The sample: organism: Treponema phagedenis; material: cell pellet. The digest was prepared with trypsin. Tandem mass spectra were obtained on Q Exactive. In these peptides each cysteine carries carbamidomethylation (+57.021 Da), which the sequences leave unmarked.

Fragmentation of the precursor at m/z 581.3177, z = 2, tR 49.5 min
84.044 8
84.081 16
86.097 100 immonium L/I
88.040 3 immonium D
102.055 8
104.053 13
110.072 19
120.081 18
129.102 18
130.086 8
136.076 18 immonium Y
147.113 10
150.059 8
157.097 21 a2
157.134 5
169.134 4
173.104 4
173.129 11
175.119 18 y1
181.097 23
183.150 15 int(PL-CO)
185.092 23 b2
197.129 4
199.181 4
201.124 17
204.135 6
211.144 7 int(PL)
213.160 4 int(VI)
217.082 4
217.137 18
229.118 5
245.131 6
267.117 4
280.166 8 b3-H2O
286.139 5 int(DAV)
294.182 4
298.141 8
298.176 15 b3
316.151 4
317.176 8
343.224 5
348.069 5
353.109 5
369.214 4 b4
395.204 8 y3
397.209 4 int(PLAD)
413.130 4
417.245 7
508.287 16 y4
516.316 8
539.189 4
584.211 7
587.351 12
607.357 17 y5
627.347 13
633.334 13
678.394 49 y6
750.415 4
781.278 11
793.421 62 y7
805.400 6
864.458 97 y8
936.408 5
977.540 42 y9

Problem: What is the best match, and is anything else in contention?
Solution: SPLADAVIYGR, very high, 99%

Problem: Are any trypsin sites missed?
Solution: Zero missed sites.